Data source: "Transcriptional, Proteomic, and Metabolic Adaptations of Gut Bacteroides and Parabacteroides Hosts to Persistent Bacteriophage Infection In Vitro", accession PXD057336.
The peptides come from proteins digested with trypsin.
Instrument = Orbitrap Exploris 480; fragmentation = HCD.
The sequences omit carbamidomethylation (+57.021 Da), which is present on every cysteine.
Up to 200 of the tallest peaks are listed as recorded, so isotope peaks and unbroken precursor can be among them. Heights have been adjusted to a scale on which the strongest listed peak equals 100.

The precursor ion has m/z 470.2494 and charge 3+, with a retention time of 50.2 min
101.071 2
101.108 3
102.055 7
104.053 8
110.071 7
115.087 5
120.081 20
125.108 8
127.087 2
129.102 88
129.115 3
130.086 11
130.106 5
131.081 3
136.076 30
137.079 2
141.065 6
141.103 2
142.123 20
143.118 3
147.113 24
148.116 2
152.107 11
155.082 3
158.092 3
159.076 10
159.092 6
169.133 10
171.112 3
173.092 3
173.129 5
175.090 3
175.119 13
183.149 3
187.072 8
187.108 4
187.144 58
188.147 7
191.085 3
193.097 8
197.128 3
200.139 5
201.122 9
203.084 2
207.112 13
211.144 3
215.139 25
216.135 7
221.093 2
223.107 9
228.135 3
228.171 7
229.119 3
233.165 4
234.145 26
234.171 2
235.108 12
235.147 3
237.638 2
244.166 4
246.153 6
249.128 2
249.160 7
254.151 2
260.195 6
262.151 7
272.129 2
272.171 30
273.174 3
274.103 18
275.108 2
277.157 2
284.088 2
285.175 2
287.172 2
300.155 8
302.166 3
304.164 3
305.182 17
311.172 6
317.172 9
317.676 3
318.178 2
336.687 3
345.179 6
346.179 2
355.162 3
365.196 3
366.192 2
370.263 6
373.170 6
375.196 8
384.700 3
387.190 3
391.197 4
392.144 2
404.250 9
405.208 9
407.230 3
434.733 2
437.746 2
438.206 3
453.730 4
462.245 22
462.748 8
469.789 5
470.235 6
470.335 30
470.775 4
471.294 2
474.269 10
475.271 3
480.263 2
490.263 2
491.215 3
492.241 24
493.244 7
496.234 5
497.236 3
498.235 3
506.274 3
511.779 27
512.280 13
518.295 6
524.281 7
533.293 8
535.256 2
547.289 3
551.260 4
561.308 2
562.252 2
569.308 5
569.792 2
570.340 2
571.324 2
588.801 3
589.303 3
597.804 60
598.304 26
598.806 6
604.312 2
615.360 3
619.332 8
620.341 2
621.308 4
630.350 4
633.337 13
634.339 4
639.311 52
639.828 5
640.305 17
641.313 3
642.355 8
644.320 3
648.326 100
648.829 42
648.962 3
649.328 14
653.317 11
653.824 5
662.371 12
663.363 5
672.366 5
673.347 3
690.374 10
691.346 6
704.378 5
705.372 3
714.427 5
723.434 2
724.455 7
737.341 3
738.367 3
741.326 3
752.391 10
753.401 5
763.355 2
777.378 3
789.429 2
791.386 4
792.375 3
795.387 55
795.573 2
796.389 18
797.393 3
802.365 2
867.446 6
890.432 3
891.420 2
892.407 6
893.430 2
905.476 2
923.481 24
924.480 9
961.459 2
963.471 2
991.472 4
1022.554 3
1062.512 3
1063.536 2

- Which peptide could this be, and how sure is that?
  1. LTGDVKFDEVASK	0.99

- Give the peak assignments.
  648.326 y6, 129.102 y1-H2O, 597.804 y11²⁺, 187.144 a2, 795.387 y7, 511.779 y9²⁺, 598.304 y11²⁺+i, 234.145 y2, 215.139 b2, 923.481 y8, 147.113 y1, 462.245 y8²⁺, 120.081 imm F, 796.389 y7+i, 274.103 int TGD, 305.182 y3, 649.328 y6+i, 512.280 y9²⁺+i, 130.086 y1-NH3, 159.076 int TG, 404.250 y4, 201.122 int EV-CO, 924.480 y8+i, 533.293 y5, 462.748 y8²⁺+i, 216.135 y2-H2O, 228.171 int VK, 188.147 a2+i, 102.055 imm E, 598.806 y11²⁺+2i, 373.170 int TGDV, 141.065 int TG-H2O, 130.106 y1-H2O+i, 453.730 y8-NH3²⁺, 391.197 int KFD, 244.166 a3, 589.303 y11-H2O²⁺+i, 1022.554 y9, 235.147 y2+i, 229.119 int EV, 588.801 y11-H2O²⁺, 143.118 int VA-CO, 797.393 y7+2i, 171.112 int VA, 197.128 b2-H2O, 101.108 imm K, 491.215 int FDEV, 777.378 y7-H2O, 387.190 b4, 131.081 int TG-CO, 148.116 y1+i, 392.144 int FDE, 254.151 b3-H2O, 490.263 int DVKF, 905.476 y8-H2O, 287.172 y3-H2O, 275.108 int TGD+i
Probable second peptide in the scan: ADIFTESR (2+), giving 175.119 y1, 187.072 b2, 262.151 y2, 300.155 b3, 492.241 y4, 639.311 y5, 752.391 y6